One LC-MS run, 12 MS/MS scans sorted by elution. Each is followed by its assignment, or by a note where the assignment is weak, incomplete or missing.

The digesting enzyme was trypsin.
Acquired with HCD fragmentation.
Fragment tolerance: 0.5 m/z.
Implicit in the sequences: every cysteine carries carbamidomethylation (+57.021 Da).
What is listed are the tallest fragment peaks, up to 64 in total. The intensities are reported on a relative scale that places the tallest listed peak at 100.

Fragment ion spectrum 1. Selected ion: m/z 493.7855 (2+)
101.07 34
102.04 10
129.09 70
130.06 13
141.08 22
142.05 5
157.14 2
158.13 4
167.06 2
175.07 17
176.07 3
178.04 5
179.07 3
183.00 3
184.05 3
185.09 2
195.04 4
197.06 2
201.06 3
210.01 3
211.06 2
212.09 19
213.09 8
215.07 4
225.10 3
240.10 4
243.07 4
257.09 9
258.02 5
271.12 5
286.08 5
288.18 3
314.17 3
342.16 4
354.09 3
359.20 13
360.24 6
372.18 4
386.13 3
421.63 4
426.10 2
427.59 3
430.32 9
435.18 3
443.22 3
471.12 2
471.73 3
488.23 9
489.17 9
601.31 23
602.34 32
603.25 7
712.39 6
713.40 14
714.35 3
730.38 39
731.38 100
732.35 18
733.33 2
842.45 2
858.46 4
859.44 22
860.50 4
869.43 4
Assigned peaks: 730.38 -> y6, 101.07 -> a1, 601.31 -> y5, 175.07 -> y1, 713.40 -> a6 or y6-NH3, 359.20 -> y3, 488.23 -> y4, 257.09 -> b2, 712.39 -> y6-H2O, 858.46 -> y7, 342.16 -> y3-NH3, 240.10 -> b2-NH3, 158.13 -> y1-NH3, 386.13 -> b3, 157.14 -> y1-H2O
Putative IDs: {"QKEIEIAR": 0.75, "KKELSEPR": 0.10, "QKLEEALR": 0.10}
More than one sequence is compatible with the scan.

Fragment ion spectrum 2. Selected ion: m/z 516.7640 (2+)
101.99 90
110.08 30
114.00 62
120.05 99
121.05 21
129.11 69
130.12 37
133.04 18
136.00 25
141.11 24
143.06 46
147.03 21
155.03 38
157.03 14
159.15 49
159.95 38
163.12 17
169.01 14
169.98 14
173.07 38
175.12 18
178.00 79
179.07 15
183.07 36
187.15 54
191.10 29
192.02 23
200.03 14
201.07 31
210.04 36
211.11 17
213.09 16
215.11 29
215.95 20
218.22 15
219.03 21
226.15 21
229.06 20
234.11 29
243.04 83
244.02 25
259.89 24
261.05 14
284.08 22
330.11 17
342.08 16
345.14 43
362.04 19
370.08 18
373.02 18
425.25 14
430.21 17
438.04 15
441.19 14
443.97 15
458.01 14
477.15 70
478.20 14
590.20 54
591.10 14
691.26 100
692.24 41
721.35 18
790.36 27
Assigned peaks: 691.26 -> y6, 243.04 -> b2, 477.15 -> y4, 129.11 -> y1-H2O, 114.00 -> b1, 590.20 -> y5, 692.24 -> y6 M+1, 215.11 -> a2, 234.11 -> y2, 790.36 -> y7, 147.03 -> y1, 362.04 -> y3, 342.08 -> b3, 478.20 -> y4 M+1, 591.10 -> y5 M+1
Putative IDs: {"(ac)-AEVTIDQSK": 0.99}
Modifications: acetylation on the N-terminus; Molecular formula: C43H73N11O18

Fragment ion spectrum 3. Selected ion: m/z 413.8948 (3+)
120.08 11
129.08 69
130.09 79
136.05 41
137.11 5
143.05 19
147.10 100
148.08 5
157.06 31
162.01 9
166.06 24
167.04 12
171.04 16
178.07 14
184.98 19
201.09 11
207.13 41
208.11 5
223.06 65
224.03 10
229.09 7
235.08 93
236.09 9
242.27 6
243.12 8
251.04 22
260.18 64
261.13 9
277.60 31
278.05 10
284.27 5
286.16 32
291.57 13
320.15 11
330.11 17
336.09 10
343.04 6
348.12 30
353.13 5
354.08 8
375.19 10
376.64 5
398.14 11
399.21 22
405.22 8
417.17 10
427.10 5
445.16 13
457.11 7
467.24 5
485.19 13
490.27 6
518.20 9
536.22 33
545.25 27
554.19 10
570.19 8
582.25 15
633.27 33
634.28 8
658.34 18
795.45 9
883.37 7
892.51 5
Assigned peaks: 147.10 -> y1, 129.08 -> y1-H2O, 260.18 -> y2, 348.12 -> b6++, 545.25 -> y4, 330.11 -> b3, 445.16 -> b4, 201.09 -> b2, 398.14 -> y6++, 417.17 -> a4 or b7-H2O++, 795.45 -> y6, 243.12 -> y2-NH3, 242.27 -> y2-H2O, 892.51 -> y7-H2O, 427.10 -> b4-H2O
Putative IDs: {"SIEDLHREIK": 0.98}
Modifications: none; Molecular formula: C53H90N16O18

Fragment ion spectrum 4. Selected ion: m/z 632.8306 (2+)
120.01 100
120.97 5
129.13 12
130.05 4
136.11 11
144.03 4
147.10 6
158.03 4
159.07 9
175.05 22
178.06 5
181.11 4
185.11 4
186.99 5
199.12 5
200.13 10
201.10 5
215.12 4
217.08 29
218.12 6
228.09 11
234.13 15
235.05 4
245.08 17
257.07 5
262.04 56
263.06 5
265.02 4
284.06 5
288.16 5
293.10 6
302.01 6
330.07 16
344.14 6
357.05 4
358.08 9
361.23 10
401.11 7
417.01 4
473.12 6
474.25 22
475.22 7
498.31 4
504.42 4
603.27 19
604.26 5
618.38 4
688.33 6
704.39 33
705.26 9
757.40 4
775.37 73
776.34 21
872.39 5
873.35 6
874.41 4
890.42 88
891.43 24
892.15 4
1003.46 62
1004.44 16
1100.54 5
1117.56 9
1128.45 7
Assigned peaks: 890.42 -> y8, 775.37 -> y7, 1003.46 -> y9, 262.04 -> b2, 704.39 -> y6, 891.43 -> y8 M+1, 474.25 -> y4, 175.05 -> y1, 776.34 -> y7 M+1, 603.27 -> y5, 245.08 -> b2-NH3, 1004.44 -> y9 M+1, 234.13 -> a2, 361.23 -> y3, 1117.56 -> y10, 358.08 -> b3-NH3, 705.26 -> y6 M+1, 475.22 -> y4 M+1, 473.12 -> b4-NH3, 873.35 -> y8-NH3, 1100.54 -> y10-NH3, 257.07 -> y2-NH3, 604.26 -> y5 M+1, 872.39 -> y8-H2O, 757.40 -> y7-H2O, 874.41 -> y8-NH3 M+1, 158.03 -> y1-NH3, 357.05 -> b3-H2O
Putative IDs: {"FNLDATELSVR": 0.99}
Modifications: none; Molecular formula: C55H89N15O19

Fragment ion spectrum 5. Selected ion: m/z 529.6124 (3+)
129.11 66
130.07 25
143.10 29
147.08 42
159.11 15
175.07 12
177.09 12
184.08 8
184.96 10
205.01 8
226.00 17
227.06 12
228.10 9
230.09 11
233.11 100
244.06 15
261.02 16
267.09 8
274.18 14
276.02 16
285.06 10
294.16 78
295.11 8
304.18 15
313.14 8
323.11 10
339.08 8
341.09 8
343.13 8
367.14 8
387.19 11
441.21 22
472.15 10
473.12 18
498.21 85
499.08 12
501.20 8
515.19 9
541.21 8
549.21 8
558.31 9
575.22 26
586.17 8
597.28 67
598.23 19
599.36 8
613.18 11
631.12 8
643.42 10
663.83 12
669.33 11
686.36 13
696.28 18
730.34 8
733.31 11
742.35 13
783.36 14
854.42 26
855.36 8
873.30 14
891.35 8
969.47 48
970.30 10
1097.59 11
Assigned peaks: 233.11 -> a2, 498.21 -> y4, 294.16 -> y2, 597.28 -> y5, 129.11 -> y1-H2O, 969.47 -> y9, 147.08 -> y1, 854.42 -> y8, 441.21 -> y3, 598.23 -> y5 M+1, 473.12 -> b4-NH3, 696.28 -> y6, 261.02 -> b2, 783.36 -> y7, 663.83 -> y12++, 499.08 -> y4 M+1, 1097.59 -> y10, 733.31 -> b6, 970.30 -> y9 M+1, 472.15 -> b4-H2O, 549.21 -> y10++, 891.35 -> b8, 855.36 -> y8 M+1, 367.14 -> b6++
Putative IDs: {"FINDKDASVVGFFK": 0.99}
Modifications: none; Molecular formula: C75H111N17O21

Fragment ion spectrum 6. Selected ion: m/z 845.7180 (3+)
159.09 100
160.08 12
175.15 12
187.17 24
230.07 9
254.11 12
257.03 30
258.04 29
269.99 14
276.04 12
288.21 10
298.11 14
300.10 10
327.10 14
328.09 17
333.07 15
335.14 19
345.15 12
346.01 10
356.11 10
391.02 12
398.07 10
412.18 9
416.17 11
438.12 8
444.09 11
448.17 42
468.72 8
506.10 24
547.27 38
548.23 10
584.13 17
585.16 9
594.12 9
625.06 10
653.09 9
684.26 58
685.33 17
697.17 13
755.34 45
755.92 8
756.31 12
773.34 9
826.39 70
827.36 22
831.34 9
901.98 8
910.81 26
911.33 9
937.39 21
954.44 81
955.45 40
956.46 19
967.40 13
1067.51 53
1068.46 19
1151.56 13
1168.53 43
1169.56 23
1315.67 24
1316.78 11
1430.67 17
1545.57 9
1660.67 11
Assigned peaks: 159.09 -> Imm-W, 954.44 -> y8, 826.39 -> y7, 684.26 -> y5, 1067.51 -> y9, 755.34 -> y6, 1168.53 -> y10, 448.17 -> y3, 955.45 -> y8 M+1, 547.27 -> y4, 910.81 -> y15++, 1315.67 -> y11, 1169.56 -> y10 M+1, 827.36 -> y7 M+1, 937.39 -> y8-NH3, 335.14 -> y2, 1068.46 -> y9 M+1, 685.33 -> y5 M+1, 584.13 -> b6-H2O, 1430.67 -> y12, 1151.56 -> y10-NH3, 967.40 -> y16++, 175.15 -> y1, 1316.78 -> y11 M+1, 1660.67 -> y14, 416.17 -> a4, 444.09 -> b4, 548.23 -> y4 M+1, 230.07 -> a3, 773.34 -> y13++, 831.34 -> y14++, 1545.57 -> y13, 438.12 -> b8++, 901.98 -> y15-H2O++
Putative IDs: {"AGEWGTICDDDFTLQAAHVLCR": 0.99}
Modifications: only the fixed ones; Molecular formula: C108H163N31O36S2

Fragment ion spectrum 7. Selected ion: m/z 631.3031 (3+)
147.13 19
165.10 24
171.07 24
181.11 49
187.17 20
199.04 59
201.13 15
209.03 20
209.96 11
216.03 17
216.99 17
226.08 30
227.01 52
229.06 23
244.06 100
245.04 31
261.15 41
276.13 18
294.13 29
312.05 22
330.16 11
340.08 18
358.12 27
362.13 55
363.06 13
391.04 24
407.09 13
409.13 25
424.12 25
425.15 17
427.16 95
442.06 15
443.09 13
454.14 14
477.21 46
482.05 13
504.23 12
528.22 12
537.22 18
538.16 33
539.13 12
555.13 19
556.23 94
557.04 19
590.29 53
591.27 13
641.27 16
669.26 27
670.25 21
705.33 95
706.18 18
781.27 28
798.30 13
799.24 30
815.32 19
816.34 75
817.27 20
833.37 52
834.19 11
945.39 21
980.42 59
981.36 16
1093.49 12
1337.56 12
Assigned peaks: 244.06 -> b2, 705.33 -> y6, 816.34 -> b14++, 980.42 -> y8, 362.13 -> y3, 590.29 -> y5, 833.37 -> y7, 227.01 -> b2-NH3, 477.21 -> y4, 261.15 -> y2, 226.08 -> b2-H2O, 799.24 -> b7, 781.27 -> b7-H2O, 669.26 -> y11++, 424.12 -> b4-H2O, 555.13 -> b5, 815.32 -> y7-H2O, 147.13 -> y1, 537.22 -> b5-H2O, 706.18 -> y6 M+1, 216.03 -> a2, 981.36 -> y8 M+1, 442.06 -> b4, 363.06 -> y3 M+1, 591.27 -> y5 M+1, 1337.56 -> y11, 1093.49 -> y9, 834.19 -> y7 M+1
Putative IDs: {"DQPTIDEIFQDLDTNK": 0.99}
Modifications: none; Molecular formula: C81H126N20O32

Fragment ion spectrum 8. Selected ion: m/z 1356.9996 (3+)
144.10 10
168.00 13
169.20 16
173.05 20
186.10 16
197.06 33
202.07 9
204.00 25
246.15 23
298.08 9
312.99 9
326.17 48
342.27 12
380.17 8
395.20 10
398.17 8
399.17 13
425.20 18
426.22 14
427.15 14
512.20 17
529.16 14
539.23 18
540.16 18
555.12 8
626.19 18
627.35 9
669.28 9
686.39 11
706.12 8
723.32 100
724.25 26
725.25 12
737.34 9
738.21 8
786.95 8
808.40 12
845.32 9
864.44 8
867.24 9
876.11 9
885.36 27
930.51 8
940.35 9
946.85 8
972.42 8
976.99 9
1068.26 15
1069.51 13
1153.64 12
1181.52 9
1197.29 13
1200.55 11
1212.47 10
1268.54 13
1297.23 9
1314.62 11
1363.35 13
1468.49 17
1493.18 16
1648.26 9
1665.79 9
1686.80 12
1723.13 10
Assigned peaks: 723.32 -> y7, 724.25 -> y7 M+1, 246.15 -> y2, 173.05 -> a2, 626.19 -> y6, 512.20 -> y5-NH3, 1468.49 -> y14, 1068.26 -> y10, 529.16 -> y5, 1268.54 -> y12, 1197.29 -> y11, 1314.62 -> y24++, 1723.13 -> y31++, 298.08 -> b3, 627.35 -> y6 M+1
Putative IDs: {"SIPVEVDESEPYPSQLLKPLSEYSLAEESEPPAPDAR": 0.90}
Modifications: none; Molecular formula: C180H278N42O65

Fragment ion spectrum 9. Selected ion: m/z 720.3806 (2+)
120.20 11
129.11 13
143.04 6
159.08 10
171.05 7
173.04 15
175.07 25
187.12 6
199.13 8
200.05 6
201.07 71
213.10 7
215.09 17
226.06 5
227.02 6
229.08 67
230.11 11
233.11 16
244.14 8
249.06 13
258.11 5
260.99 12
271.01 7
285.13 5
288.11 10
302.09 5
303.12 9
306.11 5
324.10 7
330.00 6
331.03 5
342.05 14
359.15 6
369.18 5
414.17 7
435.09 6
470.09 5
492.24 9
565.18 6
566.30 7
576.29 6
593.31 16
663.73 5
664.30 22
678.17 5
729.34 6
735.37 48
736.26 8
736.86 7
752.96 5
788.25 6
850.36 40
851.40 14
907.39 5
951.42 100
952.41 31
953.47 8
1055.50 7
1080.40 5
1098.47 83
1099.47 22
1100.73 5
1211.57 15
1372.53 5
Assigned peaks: 951.42 -> y9, 1098.47 -> y10, 201.07 -> a2, 229.08 -> b2, 735.37 -> y7, 850.36 -> y8, 952.41 -> y9 M+1, 175.07 -> y1, 664.30 -> y6, 1099.47 -> y10 M+1, 593.31 -> y5, 1211.57 -> y11, 851.40 -> y8 M+1, 342.05 -> b3, 120.20 -> Imm-F, 288.11 -> y2, 492.24 -> y4, 736.26 -> y7 M+1, 271.01 -> y2-NH3, 324.10 -> b3-H2O, 576.29 -> y5-NH3, 435.09 -> y3, 359.15 -> y7-H2O++, 1080.40 -> y10-H2O
Putative IDs: {"DLLFTDAATGFLR": 0.99}
Modifications: none; Molecular formula: C66H102N16O20

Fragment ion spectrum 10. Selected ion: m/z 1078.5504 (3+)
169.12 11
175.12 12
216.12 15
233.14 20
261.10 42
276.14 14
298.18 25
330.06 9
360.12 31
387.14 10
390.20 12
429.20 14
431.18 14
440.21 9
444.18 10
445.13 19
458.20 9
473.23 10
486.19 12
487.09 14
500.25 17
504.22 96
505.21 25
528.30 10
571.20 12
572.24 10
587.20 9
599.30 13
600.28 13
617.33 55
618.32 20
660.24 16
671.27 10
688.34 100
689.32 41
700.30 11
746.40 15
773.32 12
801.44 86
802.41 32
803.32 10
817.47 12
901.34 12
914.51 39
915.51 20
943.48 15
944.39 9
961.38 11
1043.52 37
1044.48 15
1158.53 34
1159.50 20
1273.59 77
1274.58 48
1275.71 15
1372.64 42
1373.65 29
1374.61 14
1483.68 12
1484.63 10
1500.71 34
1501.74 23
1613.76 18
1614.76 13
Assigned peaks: 688.34 -> y6, 504.22 -> y4, 801.44 -> y7, 1273.59 -> y11, 617.33 -> y5 or b6, 1274.58 -> y11 M+1, 261.10 -> b2, 1372.64 -> y12, 689.32 -> y6 M+1, 914.51 -> y8, 1043.52 -> y9, 1500.71 -> y13, 1158.53 -> y10, 802.41 -> y7 M+1, 360.12 -> b3, 1373.65 -> y12 M+1, 505.21 -> y4 M+1, 1501.74 -> y13 M+1, 233.14 -> a2, 1159.50 -> y10 M+1, 915.51 -> y8 M+1, 1613.76 -> y14, 500.25 -> b5-H2O, 216.12 -> b4++, 1044.48 -> y9 M+1, 943.48 -> b10-H2O, 746.40 -> b7, 487.09 -> y4-NH3, 276.14 -> y2, 431.18 -> b4, 600.28 -> y5-NH3, 1614.76 -> y14 M+1, 599.30 -> b6-H2O or y5-H2O, 390.20 -> y3, 486.19 -> y4-H2O, 175.12 -> y1, 817.47 -> b8, 1483.68 -> y13-NH3, 961.38 -> b10, 1484.63 -> y13-NH3 M+1, 671.27 -> y6-NH3, 944.39 -> b10-H2O M+1
Putative IDs: {"IFVASVEAGSPAEFSQLQVDDEIIAINNTR": 0.99}
Modifications: none; Molecular formula: C142H225N37O49

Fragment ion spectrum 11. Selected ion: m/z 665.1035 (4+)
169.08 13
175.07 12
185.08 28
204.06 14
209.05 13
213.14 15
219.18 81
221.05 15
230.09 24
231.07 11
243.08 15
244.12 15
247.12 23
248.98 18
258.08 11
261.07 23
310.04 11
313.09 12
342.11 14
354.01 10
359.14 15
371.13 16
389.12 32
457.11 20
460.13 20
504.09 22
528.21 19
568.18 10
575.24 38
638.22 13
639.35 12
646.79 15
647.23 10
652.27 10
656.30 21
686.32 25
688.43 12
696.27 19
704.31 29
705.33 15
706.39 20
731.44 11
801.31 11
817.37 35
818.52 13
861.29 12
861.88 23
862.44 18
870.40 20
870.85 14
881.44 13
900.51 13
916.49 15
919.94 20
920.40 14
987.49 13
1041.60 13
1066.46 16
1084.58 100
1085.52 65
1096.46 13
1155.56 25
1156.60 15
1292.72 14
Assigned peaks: 1084.58 -> y11, 219.18 -> a2, 1085.52 -> y11 M+1, 575.24 -> y6, 817.37 -> y8, 389.12 -> y4, 704.31 -> y7, 1155.56 -> y12 or y22++, 686.32 -> y7-H2O, 261.07 -> y3, 247.12 -> b2, 504.09 -> y5, 919.94 -> y18++, 706.39 -> b6, 870.40 -> y17++, 371.13 -> y4-H2O, 646.79 -> y13++, 243.08 -> y3-H2O, 916.49 -> y9, 705.33 -> y7 M+1, 204.06 -> y2, 1292.72 -> y13, 818.52 -> y8 M+1, 987.49 -> y10, 900.51 -> b8-H2O, 801.31 -> b7-H2O
Putative IDs: {"VFTTQELVQAFTHAPAVLEADKGGK": 0.99}
Modifications: none; Molecular formula: C120H189N31O37

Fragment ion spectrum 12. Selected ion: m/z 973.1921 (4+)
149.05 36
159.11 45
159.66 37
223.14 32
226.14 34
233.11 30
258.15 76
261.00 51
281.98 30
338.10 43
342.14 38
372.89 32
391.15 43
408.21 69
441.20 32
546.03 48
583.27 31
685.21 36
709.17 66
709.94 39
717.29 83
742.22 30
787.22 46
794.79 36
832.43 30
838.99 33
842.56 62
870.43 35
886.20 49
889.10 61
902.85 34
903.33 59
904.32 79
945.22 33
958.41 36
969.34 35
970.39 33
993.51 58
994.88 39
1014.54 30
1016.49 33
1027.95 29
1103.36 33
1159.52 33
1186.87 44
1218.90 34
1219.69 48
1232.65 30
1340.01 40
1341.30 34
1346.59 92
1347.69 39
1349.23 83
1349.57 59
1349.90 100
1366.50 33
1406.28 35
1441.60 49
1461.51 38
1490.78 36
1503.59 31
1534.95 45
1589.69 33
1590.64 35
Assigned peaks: 1346.59 -> y10, 1349.23 -> y20++, 717.29 -> y5, 903.33 -> y6, 1441.60 -> y22++, 159.11 -> Imm-W, 338.10 -> y2, 994.88 -> y15++, 1347.69 -> y10 M+1, 1461.51 -> y11, 1490.78 -> y23++, 1590.64 -> y25++, 1218.90 -> y18++, 1016.49 -> y7, 1103.36 -> y8, 1589.69 -> y12, 223.14 -> a2, 233.11 -> b2-H2O
Putative IDs: {"YSNEDTLSVALPYFWDHFDKDGWSLWYSEYR": 0.90}
Modifications: none; Molecular formula: C184H241N41O54